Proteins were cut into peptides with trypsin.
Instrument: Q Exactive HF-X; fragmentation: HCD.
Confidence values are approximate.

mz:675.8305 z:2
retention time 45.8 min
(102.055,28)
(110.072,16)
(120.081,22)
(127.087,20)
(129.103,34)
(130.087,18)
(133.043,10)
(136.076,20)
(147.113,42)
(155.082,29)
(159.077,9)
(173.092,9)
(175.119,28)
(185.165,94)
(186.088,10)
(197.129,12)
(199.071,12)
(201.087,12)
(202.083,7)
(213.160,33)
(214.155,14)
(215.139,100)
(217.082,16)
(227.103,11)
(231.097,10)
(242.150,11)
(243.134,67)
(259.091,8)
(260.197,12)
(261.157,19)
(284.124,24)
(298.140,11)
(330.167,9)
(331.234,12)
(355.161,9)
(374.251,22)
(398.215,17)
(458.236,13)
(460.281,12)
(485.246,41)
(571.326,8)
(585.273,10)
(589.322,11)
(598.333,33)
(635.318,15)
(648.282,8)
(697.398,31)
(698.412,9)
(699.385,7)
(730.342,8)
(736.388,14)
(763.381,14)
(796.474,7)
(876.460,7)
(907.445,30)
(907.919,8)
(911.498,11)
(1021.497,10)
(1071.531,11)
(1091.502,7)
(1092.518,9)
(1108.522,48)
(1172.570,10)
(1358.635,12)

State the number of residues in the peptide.
12 amino acid residues.

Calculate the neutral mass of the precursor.
1349.646 Da, from (m/z − 1.00728) × 2.

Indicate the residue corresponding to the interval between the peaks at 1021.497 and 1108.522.
Gap: 87.025 | Match: serine (S) | Residue mass: 87.032

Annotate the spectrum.
imm. E (102.055) | imm. F (120.081) | y(1)-H2O (129.103) | y(1)-NH3 (130.087) | y(1) (147.113) | a(2) (215.139) | b(2) (243.134) | y(2) (260.197) | b(3) (330.167) | y(3) (331.234) | y(4) (460.281) | y(5) (589.322) | y(6) (736.388) | y(8) (907.445) | y(9) (1021.497) | y(10)-NH3 (1091.502) | y(10) (1108.522)

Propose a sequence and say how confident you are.
1. LESNGNFEEAIK [0.99]

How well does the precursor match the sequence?
m/z calculated: 675.8304. Resulting error: +0.1 ppm.